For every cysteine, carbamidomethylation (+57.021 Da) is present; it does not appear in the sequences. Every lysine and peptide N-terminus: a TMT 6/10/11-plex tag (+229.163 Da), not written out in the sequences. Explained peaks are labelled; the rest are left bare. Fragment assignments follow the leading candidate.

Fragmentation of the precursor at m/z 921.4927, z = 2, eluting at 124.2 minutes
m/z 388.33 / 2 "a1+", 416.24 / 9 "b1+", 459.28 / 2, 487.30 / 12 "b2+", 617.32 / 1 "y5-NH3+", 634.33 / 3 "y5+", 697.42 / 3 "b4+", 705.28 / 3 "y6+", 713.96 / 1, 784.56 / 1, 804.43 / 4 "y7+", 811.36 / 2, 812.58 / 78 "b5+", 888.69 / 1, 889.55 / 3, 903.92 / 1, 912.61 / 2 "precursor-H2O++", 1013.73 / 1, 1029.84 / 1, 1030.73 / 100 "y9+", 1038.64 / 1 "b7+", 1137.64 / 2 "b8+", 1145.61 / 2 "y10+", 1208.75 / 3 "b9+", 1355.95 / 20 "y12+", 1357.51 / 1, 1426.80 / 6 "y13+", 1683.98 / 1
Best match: WAPLDPEVAPSQFR, 0.99
Modifications: only the fixed ones
Mass error: +1.8 ppm
Backbone bonds with an ion: 7 of 13
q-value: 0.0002
From protein: Uncharacterized protein (PAPYR_3364, A0ABQ8UUE1)
Stretches of unproven order: P3-L4, P6-E7, P10-R14

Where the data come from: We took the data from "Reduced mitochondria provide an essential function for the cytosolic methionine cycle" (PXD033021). The analysed material came from Paratrimastix pyriformis. The sample: material: cells; tmt channels: differential centrifugation subcellular fractions (LOPIT). The proteins had been digested by trypsin. MS/MS on Orbitrap Fusion, fragmentation by CID. Fragment masses are of low resolution, good to about 0.5 m/z.